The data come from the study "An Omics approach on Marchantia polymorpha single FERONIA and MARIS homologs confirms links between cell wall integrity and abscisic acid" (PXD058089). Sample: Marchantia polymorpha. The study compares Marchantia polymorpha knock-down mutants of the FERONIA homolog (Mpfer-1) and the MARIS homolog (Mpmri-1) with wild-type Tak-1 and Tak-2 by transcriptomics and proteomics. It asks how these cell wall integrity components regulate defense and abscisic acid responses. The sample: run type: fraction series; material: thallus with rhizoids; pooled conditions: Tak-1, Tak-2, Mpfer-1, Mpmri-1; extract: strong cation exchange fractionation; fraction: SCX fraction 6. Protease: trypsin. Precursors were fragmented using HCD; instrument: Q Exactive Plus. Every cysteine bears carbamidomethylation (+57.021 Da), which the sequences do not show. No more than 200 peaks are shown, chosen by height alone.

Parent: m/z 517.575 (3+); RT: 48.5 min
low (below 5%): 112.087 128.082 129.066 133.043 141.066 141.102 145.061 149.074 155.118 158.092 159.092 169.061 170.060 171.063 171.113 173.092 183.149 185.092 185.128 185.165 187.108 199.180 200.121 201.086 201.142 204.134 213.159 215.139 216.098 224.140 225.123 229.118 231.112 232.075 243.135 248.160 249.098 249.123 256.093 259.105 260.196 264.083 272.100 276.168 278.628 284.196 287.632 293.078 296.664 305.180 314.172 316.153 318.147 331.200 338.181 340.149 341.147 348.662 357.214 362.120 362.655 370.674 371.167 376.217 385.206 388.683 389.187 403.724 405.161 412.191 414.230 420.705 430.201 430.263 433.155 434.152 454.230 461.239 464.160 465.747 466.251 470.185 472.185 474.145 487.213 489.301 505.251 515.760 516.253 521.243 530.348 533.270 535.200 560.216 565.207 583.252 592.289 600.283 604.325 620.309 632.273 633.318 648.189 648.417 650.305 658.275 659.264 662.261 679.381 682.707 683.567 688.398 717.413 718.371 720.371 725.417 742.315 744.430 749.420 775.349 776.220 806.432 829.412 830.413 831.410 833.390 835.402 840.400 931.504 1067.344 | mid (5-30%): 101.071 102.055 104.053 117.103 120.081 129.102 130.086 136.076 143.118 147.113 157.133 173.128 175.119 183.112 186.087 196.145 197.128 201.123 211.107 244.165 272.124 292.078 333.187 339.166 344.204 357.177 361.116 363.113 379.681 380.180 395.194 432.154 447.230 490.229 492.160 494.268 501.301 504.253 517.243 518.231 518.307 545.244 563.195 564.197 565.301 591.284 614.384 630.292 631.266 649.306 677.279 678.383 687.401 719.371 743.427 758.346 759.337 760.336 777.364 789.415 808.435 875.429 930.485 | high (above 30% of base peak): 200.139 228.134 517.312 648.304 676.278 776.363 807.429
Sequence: MCAEAIVQGSGNGTR, probability 0.99
Mods: only the fixed ones; Matched intensity: 43%; Bond coverage: 13 of 14; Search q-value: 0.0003; Residues the ladder does not order: M1-C2
Peak labels:
175.119 → y1
276.168 → y2
333.187 → y3
447.230 → y4
504.253 → y5
591.284 → y6
648.304 → y7
776.363 → y8
388.683 → y8²⁺
875.429 → y9
292.078 → b2
363.113 → b3
492.160 → b4
563.195 → b5
676.278 → b6
775.349 → b7
158.092 → y1-NH3
430.201 → y4-NH3
287.632 → y6-NH3²⁺
630.292 → y7-H2O
758.346 → y8-H2O
759.337 → y8-NH3
379.681 → y8-H2O²⁺
474.145 → b4-H2O
658.275 → b6-H2O
264.083 → a2
464.160 → a4
535.200 → a5
259.105 → int(SGN)
272.124 → int(AEA)
284.196 → int(AIV)
314.172 → int(EAI)
361.116 → int(CAE)
385.206 → int(AEAI)
432.154 → int(CAEA)
101.071 → imm Q
102.055 → imm E
104.053 → imm M
112.087 → imm R-NH3
133.043 → imm C(cam)
293.078 → b2+i
362.120 → int(CAE)+i
380.180 → y8-H2O²⁺+i
433.155 → int(CAEA)+i
564.197 → b5+i
592.289 → y6+i
649.306 → y7+i
650.305 → y7+2i
677.279 → b6+i
760.336 → y8-NH3+i
777.364 → y8+i